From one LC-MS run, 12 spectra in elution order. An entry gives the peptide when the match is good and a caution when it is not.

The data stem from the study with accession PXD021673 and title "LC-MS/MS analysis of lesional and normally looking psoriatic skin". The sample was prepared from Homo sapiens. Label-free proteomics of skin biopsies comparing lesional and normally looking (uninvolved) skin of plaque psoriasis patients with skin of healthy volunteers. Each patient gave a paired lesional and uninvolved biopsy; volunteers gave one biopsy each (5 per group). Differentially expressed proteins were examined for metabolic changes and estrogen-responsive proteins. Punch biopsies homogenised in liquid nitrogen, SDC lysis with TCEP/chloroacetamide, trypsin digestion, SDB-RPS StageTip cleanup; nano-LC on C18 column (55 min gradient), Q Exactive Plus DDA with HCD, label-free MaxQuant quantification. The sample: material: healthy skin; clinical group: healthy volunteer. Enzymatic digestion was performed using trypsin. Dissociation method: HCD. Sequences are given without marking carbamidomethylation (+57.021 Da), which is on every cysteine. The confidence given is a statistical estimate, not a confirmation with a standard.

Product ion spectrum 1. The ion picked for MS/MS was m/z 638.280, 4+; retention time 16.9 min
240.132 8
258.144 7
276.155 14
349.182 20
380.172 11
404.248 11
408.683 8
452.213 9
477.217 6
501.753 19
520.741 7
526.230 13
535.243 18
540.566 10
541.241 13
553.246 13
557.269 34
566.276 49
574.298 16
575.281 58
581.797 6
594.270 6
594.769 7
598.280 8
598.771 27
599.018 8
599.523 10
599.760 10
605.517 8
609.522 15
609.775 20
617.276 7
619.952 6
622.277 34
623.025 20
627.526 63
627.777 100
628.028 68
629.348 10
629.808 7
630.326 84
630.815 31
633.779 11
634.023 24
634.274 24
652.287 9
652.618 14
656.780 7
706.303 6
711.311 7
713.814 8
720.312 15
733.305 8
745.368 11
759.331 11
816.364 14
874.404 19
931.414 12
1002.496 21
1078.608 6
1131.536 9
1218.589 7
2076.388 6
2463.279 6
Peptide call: DGSRHPGSHHEDRAGHGHSADSSR via the M+1 peak - 90%
Modified residues: none; Taxon: Homo sapiens
Fragment assignments: y3 = 349.18, y7++ = 380.17, y8++ = 408.68, y9++ = 477.22, b10-NH3++ = 526.23, y5 = 535.24, y11++ = 541.24, b5 = 553.25, y6 = 622.28, prec-NH3++++ = 633.78, b12++ = 656.78, y7 = 759.33, y8 = 816.36, b9 = 931.41

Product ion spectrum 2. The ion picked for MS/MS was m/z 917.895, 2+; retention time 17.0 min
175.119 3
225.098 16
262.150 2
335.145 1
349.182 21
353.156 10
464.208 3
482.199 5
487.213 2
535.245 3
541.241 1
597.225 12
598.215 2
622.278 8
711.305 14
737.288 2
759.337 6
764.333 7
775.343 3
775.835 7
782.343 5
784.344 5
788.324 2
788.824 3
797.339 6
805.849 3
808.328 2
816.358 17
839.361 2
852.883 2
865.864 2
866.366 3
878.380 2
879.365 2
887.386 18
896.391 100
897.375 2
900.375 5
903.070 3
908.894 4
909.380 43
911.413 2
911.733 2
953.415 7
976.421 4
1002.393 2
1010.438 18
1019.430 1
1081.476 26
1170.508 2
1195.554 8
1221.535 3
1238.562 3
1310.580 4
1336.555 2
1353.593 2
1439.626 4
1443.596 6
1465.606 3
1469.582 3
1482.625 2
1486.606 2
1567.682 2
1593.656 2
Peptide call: SHQEDR[+0.9840]AGHGHSADSSR - 90%
Modified residues: citrullination on R6; Taxon: Homo sapiens
Fragment assignments: y1 = 175.12, b2 = 225.10, y2 = 262.15, b3-H2O = 335.15, y3 = 349.18, b3 = 353.16, y4 = 464.21, b4 = 482.20, y5 = 535.25, y11++ = 541.24, b5 = 597.23, y6 = 622.28, b6-NH3 = 737.29, y7 = 759.34, y15-NH3++ = 797.34, y15++ = 805.85, b7-NH3 = 808.33, y8 = 816.36, y16-NH3++ = 865.86, y16-NH3++ iso1 = 866.37, prec-H2O++ = 908.89, prec-NH3++ = 909.38, y9 = 953.42, b9-NH3 = 1002.39, y10 = 1010.44, b9 = 1019.43, y11 = 1081.48, y12-NH3 = 1221.54, y12 = 1238.56, y13-NH3 = 1336.56, y13 = 1353.59, y14-NH3 = 1465.61, b14-NH3 = 1469.58, y14 = 1482.63, b14 = 1486.61, y15-NH3 = 1593.66

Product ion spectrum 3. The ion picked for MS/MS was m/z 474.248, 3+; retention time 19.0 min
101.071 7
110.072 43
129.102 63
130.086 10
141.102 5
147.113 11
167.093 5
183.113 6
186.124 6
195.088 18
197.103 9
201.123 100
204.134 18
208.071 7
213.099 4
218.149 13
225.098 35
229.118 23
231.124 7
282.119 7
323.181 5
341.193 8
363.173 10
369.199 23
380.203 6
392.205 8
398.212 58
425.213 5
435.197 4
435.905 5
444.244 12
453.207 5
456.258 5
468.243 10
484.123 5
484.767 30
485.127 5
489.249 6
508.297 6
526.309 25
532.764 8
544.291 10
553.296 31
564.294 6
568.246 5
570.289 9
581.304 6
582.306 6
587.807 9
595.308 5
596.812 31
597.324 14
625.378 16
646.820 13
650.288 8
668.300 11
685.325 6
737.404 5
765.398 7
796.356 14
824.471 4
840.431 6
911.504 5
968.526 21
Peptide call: DLSHGSAQVKGHGK - 99%
Modified residues: none; Taxon: Homo sapiens
Fragment assignments: immonium Q = 101.07, immonium H = 110.07, y1-H2O = 129.10, y1-NH3 = 130.09, y1 = 147.11, internal-HG-CO = 167.09, y2-H2O = 186.12, internal-HG = 195.09, internal-SH-CO = 197.10, a2 = 201.12, y2 = 204.13, internal-SH = 225.10, b2 = 229.12, internal-SHG = 282.12, y3-H2O = 323.18, y3 = 341.19, y11+++ = 369.20, y4-H2O = 380.20, y4 = 398.21, a4 = 425.21, b4-H2O = 435.20, y13+++ = 435.91, b4 = 453.21, y9++ = 456.26, prec-H2O+++ = 468.24, y10++ = 484.77, y5 = 526.31, y11-H2O++ = 544.29, y11++ = 553.30, y12-H2O++ = 587.81, y12++ = 596.81, y6 = 625.38, b7-H2O = 650.29, b7 = 668.30, b8 = 796.36, y8 = 824.47, y9 = 911.50, y10 = 968.53

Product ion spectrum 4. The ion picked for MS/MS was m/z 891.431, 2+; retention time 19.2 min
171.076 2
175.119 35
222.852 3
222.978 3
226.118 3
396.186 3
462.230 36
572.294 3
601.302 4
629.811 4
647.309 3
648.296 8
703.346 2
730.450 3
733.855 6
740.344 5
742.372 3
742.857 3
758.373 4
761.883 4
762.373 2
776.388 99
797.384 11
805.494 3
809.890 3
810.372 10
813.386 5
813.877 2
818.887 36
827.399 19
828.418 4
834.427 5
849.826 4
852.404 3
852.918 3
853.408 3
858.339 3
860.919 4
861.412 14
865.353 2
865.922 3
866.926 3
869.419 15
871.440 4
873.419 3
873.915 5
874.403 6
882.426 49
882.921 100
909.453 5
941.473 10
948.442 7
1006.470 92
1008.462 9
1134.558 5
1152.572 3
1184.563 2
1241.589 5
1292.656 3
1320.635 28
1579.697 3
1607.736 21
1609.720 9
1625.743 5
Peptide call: GAP[+15.9949]GPQGPRGDKGETGER - 70%; alternatively GAPGP[+15.9949]QGPRGDKGETGER - 5%
The doubt is over which residue is modified.
Fragment assignments under the best match: internal-P[+15.9949]G = 171.08, y1 = 175.12, internal-PQ = 226.12, b5 = 396.19, y4 = 462.23, y11++ = 601.30, y12++ = 629.81, y6 = 648.30, y14-NH3++ = 733.86, y14++ = 742.37, y7-H2O = 758.37, y15-H2O++ = 761.88, y15-NH3++ = 762.37, y7 = 776.39, y16-NH3++ = 818.89, y16++ = 827.40, b9 = 834.43, b10-H2O = 873.42, b10-NH3 = 874.40, prec-H2O++ = 882.43, prec-NH3++ = 882.92, y9 = 948.44, b11 = 1006.47, b12 = 1134.56, y11-NH3 = 1184.56, y12-NH3 = 1241.59, b14 = 1320.64, b17 = 1607.74

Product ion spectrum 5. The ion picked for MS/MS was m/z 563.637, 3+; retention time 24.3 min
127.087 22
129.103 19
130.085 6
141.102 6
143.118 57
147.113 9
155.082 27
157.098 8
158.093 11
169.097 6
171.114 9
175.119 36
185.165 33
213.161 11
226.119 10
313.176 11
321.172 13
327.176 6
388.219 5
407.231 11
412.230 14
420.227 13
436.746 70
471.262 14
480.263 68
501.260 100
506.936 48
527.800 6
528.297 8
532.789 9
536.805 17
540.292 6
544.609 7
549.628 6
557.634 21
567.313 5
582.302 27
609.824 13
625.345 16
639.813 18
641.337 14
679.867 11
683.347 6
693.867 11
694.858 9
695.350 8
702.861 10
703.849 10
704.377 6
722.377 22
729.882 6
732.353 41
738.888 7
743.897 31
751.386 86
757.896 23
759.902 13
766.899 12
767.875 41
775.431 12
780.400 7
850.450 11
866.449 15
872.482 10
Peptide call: GLPGERGRP[+15.9949]GAPGPAGAR - 50%; alternatively GLPGERGRPGAP[+15.9949]GPAGAR - 15%; alternatively GLP[+15.9949]GERGRPGAPGPAGAR - 5%
The doubt is over which residue is modified.
Fragment assignments under the best match: a2 = 143.12, y1-NH3 = 158.09, b2 = 171.11, y1 = 175.12, internal-GAP = 226.12, y7++ = 313.18, internal-GRP[+15.9949] = 327.18, b8++ = 412.23, y5 = 471.26, y16+++ = 506.94, y6 = 528.30, b11++ = 532.79, y12++ = 540.29, prec-H2O+++ = 557.63, b13++ = 609.82, y7 = 625.35, b15++ = 693.87, y15-NH3++ = 702.86, b16++ = 722.38, y16-NH3++ = 751.39, b17++ = 757.90, y16++ = 759.90, y10 = 866.45

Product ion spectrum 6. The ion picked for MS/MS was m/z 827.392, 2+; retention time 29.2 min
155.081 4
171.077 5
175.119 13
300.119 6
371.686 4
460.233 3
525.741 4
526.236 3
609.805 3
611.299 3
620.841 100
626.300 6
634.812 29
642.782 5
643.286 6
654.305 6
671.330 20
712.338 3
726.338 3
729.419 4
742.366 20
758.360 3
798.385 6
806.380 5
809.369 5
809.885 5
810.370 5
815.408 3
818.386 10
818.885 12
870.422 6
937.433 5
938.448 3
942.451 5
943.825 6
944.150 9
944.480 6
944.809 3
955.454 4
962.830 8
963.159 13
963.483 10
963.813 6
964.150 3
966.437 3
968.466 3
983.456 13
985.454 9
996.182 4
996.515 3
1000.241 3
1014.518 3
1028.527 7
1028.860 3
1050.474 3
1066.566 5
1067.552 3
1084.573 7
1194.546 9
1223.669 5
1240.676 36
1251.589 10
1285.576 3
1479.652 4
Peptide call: GAAGEP[+15.9949]GRDGVPGGPGMR - 40%
Fragment assignments: y1 = 175.12, internal-GEP[+15.9949] = 300.12, y4 = 460.23, y13-NH3++ = 626.30, y13++ = 634.81, y7-NH3 = 654.31, y7 = 671.33, b8 = 712.34, prec-H2O++ = 818.39, prec-NH3++ = 818.89, y10 = 942.45, a11 = 955.45, b11-NH3 = 966.44, b11 = 983.46, b14 = 1194.55, y13-NH3 = 1251.59, b17 = 1479.65

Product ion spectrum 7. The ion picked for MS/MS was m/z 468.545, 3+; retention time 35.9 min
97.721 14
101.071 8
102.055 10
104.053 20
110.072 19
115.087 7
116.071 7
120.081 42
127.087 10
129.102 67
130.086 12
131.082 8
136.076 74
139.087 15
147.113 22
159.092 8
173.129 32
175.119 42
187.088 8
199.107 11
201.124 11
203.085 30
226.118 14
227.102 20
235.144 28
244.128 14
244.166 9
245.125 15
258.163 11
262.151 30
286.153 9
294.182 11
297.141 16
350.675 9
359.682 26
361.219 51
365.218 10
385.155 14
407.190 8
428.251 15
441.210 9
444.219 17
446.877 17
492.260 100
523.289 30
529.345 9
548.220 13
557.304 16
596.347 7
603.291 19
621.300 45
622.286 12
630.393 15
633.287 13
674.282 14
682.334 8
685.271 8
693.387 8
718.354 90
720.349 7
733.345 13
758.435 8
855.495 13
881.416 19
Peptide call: M[+15.9949]MDKYPEMVSR via the M+1 peak - 55%; alternatively MM[+15.9949]DKYPEMVSR via the M+1 peak - 45%
The doubt is over which residue is modified.
Taxon: Homo sapiens
Fragment assignments under the best match: immonium E = 102.06, immonium M = 104.05, immonium Y = 136.08, y1 = 175.12, internal-PE-CO = 199.11, internal-PE = 227.10, internal-DK = 244.13, y2-NH3 = 245.13, y2 = 262.15, y6-H2O++ = 350.68, y6++ = 359.68, y3 = 361.22, internal-DKY = 407.19, y7++ = 441.21, prec-CH4SO+++ = 446.88, y4 = 492.26, y5-H2O = 603.29, y5 = 621.30, b5 = 685.27, y6 = 718.35, y7 = 881.42

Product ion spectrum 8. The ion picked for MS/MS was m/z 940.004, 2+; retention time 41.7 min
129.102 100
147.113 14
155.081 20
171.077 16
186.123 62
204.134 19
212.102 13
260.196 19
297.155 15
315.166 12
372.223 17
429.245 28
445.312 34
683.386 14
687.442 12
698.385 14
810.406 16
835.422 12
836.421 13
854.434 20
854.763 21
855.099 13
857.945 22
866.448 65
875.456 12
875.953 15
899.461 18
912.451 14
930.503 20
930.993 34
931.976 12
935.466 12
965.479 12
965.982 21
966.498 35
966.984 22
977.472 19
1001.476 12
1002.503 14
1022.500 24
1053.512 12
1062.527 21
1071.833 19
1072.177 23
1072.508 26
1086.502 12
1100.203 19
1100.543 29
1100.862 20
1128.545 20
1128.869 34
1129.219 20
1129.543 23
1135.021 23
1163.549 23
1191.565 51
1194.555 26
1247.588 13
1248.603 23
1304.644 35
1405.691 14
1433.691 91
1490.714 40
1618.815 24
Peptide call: VRALEESNYELEGKIK via the M+1 peak - 98%
Modified residues: none; Taxon: Homo sapiens
Fragment assignments: y1-H2O = 129.10, y1 = 147.11, y2 = 260.20, internal-EGK-H2O = 297.16, internal-EGK = 315.17, y4 = 445.31, y6 = 687.44, b6 = 698.39, b15-NH3++ = 857.95, b15++ = 866.45, b8 = 899.46, prec-H2O++ = 930.50, prec-NH3++ = 930.99, b9 = 1062.53, b10 = 1191.57, b11 = 1304.64, a12 = 1405.69, b12 = 1433.69, b13 = 1490.71, b14 = 1618.82

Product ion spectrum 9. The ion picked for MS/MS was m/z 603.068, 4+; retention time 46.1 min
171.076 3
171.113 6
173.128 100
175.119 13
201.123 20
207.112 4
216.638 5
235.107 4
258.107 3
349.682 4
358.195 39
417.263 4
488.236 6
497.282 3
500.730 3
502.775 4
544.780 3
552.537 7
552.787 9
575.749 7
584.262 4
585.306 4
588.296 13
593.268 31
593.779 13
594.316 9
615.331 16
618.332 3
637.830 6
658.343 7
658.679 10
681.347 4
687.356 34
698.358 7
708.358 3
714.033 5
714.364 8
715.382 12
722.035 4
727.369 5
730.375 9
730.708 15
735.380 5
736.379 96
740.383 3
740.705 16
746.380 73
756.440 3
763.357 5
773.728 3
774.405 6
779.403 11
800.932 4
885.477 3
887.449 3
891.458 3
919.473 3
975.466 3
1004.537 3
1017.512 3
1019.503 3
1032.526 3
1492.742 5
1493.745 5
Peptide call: SIFSESRKPTVSIMEPGETRR via the M+2 peak - 99%
Modified residues: none; Taxon: Homo sapiens
Fragment assignments: a2 = 173.13, y1 = 175.12, b2 = 201.12, internal-FS-CO = 207.11, y3++ = 216.64, internal-FS = 235.11, y6-NH3++ = 349.68, y6++ = 358.20, y8++ = 488.24, y9++ = 544.78, y19++++ = 552.54, y19++++ iso1 = 552.79, y10++ = 588.30, y16+++ = 615.33, y5 = 618.33, y11++ = 637.83, y17+++ = 658.34, y17+++ iso1 = 658.68, y18+++ = 687.36, y6-NH3 = 698.36, y6 = 715.38, y19+++ = 736.38, y14++ = 800.93, y8 = 975.47

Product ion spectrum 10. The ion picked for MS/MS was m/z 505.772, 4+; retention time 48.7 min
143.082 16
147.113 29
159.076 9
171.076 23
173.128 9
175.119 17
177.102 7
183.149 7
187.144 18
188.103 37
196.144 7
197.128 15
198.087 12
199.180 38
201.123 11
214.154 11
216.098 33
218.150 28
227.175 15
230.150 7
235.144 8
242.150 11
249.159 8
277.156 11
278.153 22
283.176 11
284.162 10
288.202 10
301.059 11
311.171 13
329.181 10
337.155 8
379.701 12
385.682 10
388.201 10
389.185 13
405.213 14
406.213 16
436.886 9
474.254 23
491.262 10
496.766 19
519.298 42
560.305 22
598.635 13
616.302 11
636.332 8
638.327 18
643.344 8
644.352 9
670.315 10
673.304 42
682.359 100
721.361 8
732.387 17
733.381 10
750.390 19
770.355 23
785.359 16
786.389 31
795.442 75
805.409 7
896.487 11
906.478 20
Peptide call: TWRNDLISATKTQVADAK via the M+2 peak - 80%
Fragment assignments: y1 = 147.11, y2-NH3 = 201.12, y2 = 218.15, b5++ = 337.16, y11++ = 560.31, b5 = 673.30, y7 = 732.39, b6 = 786.39

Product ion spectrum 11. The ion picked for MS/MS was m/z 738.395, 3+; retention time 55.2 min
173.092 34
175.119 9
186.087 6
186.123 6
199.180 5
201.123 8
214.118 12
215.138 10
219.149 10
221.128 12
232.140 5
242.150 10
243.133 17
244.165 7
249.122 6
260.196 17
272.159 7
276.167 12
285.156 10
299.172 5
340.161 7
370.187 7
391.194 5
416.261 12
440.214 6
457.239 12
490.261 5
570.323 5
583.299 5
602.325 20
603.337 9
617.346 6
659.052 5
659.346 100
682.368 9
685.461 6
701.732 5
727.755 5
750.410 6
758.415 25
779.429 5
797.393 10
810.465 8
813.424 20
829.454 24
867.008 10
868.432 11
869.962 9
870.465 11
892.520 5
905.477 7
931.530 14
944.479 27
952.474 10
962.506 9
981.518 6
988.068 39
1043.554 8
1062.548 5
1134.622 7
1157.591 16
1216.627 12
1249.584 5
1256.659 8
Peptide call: TAVNALW[+15.9949]GKVNVDAVGGEALGR - 25%
Fragment assignments: b2 = 173.09, y1 = 175.12, internal-NA = 186.09, internal-GK = 186.12, internal-VN = 214.12, y2 = 232.14, internal-ALG = 242.15, a3 = 244.17, b3 = 272.16, internal-AVN = 285.16, internal-NAL = 299.17, y4 = 416.26, b5-NH3 = 440.21, b5 = 457.24, b6 = 570.32, y6 = 602.33, y7 = 659.35, y8 = 758.42, y16-H2O++ = 813.42, y9 = 829.45, y17-H2O++ = 869.96, y17-H2O++ iso1 = 870.47, y18-H2O++ = 905.48, y10 = 944.48, y19-H2O++ = 962.51, y11 = 1043.55, y12 = 1157.59, y13 = 1256.66

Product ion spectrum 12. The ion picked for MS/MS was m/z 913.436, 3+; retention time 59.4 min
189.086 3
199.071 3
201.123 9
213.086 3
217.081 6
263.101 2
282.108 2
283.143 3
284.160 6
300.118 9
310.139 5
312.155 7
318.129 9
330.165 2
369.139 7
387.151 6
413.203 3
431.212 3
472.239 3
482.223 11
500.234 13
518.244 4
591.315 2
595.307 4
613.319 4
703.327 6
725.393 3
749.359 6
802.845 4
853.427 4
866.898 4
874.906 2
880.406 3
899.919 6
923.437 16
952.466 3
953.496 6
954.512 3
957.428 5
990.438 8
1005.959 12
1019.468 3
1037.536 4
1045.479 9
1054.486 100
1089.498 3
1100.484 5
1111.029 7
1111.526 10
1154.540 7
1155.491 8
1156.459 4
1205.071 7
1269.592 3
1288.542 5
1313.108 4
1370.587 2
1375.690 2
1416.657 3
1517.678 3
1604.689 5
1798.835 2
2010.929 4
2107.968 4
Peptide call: not identified